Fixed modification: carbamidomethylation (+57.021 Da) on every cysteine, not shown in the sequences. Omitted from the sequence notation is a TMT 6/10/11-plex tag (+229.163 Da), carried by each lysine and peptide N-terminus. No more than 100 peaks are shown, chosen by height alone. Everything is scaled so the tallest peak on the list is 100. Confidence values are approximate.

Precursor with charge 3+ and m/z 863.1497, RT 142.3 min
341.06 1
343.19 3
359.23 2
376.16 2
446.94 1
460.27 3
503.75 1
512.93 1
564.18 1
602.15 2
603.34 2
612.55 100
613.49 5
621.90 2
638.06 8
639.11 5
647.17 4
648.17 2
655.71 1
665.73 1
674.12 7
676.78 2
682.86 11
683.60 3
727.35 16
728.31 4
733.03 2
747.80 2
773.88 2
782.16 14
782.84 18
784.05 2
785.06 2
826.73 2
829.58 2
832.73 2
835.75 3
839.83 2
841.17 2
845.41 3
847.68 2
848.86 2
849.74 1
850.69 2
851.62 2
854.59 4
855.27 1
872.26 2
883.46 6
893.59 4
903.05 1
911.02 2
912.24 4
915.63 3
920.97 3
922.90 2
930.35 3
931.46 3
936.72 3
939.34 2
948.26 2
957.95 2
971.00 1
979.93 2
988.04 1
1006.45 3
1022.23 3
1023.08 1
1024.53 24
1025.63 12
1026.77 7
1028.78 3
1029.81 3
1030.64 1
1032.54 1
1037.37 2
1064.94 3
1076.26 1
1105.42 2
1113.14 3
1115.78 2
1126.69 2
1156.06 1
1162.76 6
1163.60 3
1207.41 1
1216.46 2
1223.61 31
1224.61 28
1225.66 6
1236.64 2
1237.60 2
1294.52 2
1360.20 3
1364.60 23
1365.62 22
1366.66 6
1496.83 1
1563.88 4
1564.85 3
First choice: LPGTEPSLPDGAPPVTVQAATLAR
Estimated confidence: 99%
PTMs: only the fixed ones
Elemental formula: C112[13C]4H192N29[15N]O36
Share of listed intensity explained: 61%
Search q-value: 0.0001
Protein: Dedicator of cytokinesis protein 6 (DOCK6, Q96HP0)
Precursor neutral mass: 2586.427 Da
Peak annotations:
b1: 343.19
y4: 460.27
y12++: 612.55
b12++: 682.86
b5: 727.35
b5 13C: 728.31
y16++: 782.84
a7: 883.46
y9: 930.35
y19++: 931.46
b8-H2O: 1006.45
b8: 1024.53
b8 13C: 1025.63
b22-H2O++: 1162.76
y12: 1223.61
y12 13C: 1224.61
b12: 1364.60
b12 13C: 1365.62
y16: 1563.88
y16 13C: 1564.85

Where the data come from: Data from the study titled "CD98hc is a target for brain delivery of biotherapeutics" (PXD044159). In terms of species, the sample is from Homo sapiens. Proteins were proteolysed with trypsin. Precursors were fragmented using CID; instrument: Orbitrap Fusion. MS2 resolution: low (0.5 m/z tolerance).